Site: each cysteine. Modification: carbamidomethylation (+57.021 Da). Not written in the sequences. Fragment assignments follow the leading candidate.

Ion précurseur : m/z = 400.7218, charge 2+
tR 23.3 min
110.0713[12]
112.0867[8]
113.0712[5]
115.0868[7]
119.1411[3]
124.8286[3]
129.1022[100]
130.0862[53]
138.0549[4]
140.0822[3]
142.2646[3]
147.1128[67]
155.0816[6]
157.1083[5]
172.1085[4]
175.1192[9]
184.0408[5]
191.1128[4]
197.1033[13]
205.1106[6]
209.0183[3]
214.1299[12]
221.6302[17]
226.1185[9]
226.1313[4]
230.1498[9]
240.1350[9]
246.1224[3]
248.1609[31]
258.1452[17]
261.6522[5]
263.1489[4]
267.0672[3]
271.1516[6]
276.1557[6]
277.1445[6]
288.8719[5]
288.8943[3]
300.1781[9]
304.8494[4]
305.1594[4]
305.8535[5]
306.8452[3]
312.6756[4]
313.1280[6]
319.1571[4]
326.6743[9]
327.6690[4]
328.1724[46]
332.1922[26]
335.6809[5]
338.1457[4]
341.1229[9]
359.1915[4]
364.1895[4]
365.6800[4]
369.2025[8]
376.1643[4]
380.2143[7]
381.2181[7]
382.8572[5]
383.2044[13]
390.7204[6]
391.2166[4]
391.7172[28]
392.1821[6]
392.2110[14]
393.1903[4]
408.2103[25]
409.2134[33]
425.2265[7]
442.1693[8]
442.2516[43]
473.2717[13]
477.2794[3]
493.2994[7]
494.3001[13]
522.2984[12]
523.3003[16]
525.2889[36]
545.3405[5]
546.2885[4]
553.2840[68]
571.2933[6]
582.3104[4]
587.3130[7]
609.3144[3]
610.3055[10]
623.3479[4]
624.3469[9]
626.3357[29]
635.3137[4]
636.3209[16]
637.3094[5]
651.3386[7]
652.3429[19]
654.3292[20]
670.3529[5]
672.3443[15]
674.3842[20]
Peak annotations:
- 147.1128: y1 +K
- 248.1609: y2 +T
- 473.2717: y4 +PQ
- 587.3130: y5 +N
- 214.1299: b2 +GR
- 328.1724: b3 +N
- 425.2265: b4 +P
- 553.2840: b5 +Q
- 277.1445: b5++
- 654.3292: b6 +T
- 327.6690: b6++
- 129.1022: y1-H2O
- 130.0862: y1-NH3
- 230.1498: y2-H2O
- 359.1915: y3-NH3
- 197.1033: b2-NH3
- 636.3209: b6-H2O
- 637.3094: b6-NH3
- 319.1571: b6-NH3++
- 300.1781: a3
- 525.2889: a5
- 626.3357: a6
- 391.7172: p-H2O++
- 392.2110: p-NH3++
- 112.0867: immonium R-NH3
Possible sequences:
#1 GRNPQTK | probable
Modified residues: none | Formula: C32H57N13O11 | Theoretical neutral mass: 799.4300 Da | Share of listed intensity explained: 50% | Organism: Dehalobacter restrictus | Neutral mass: 799.429 Da | Residues whose order the peaks leave open: G1-R2

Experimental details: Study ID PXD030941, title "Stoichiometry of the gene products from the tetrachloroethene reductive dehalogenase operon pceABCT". Source species: Dehalobacter restrictus. The protease here was trypsin. MS instrument: Orbitrap Exploris 480 | fragmentation: HCD.